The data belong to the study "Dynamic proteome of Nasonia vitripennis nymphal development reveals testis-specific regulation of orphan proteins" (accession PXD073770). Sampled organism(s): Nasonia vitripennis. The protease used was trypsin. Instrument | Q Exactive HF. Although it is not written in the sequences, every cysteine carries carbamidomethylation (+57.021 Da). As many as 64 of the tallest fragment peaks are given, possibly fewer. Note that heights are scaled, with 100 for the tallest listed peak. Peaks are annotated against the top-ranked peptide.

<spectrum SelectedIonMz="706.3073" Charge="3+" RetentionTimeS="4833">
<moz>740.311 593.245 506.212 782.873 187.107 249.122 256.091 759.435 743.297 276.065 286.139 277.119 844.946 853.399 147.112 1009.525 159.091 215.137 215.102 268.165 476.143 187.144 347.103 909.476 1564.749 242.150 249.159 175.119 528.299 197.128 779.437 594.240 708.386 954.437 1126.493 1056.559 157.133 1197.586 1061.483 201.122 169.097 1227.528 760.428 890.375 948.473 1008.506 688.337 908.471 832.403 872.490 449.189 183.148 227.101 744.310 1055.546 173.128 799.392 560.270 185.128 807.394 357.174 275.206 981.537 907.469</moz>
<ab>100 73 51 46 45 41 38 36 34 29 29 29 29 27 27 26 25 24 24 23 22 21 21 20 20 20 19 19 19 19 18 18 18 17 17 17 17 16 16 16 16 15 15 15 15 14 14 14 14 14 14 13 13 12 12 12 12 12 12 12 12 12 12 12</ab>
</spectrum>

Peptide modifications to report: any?
No.

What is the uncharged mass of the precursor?
2115.900 Da, found by subtracting 1.00728 from the m/z and multiplying the difference by 3.

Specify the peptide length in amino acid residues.
The peptide has 20 residues.

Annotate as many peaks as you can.
175.119 (y1 +R); 449.189 (y4 +GCG); 506.212 (y5 +G); 593.245 (y6 +S); 740.311 (y7 +F); 853.399 (y8 +L); 954.437 (y9 +T); 1126.493 (y11 +GD); 1227.528 (y12 +T); 276.065 (b2 +DC); 347.103 (b3 +A); 476.143 (b4 +E); 743.297 (b7 +PAV); 890.375 (b8 +F); 268.165 (int(PAV))

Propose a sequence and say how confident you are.
DCAEPAVFTGDTLFSGGCGR
How sure: secure, 99%

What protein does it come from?
hydroxyacylglutathione hydrolase (100118152, A0A7M7G347), residues 169 to 188.

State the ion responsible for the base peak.
Peak m/z 740.311 -> y7: the last 7 residues (FSGGCGR), charge 1+.

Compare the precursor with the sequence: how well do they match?
The theoretical m/z is 706.3069, which gives an error of +0.5 ppm.